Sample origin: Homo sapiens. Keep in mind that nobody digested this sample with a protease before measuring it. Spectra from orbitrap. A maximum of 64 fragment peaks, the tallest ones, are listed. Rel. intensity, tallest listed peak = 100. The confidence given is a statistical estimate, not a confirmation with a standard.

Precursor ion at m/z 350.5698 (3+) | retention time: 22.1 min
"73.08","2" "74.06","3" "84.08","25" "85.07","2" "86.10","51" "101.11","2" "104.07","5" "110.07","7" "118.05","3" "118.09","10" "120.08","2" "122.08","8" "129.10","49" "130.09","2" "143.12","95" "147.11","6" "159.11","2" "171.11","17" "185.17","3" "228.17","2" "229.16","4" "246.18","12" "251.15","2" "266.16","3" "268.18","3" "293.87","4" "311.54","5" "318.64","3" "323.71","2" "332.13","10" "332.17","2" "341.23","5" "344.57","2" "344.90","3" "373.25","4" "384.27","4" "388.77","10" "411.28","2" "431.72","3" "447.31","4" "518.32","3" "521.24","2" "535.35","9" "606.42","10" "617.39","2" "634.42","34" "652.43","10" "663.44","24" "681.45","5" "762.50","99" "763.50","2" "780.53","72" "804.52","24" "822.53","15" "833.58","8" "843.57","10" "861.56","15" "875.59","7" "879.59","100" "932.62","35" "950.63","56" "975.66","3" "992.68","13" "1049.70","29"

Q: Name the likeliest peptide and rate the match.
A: GLVKRLHKV 99%

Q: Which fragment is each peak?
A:
  118.09 y1
  246.18 y2
  652.43 y5
  780.53 y6
  879.59 y7
  293.87 y7+++
  992.68 y8
  171.11 b2
  804.52 b7
  932.62 b8
  228.17 y2-H2O
  229.16 y2-NH3
  763.50 y6-NH3
  975.66 y8-NH3
  143.12 a2
  344.57 prec-H2O+++
  344.90 prec-NH3+++
  1049.70 prec
  251.15 internal LH
  266.16 internal HK
  384.27 internal VKR
  535.35 internal KRLH
  84.08 immonium K-NH3
  86.10 immonium L/I
  101.11 immonium K
  110.07 immonium H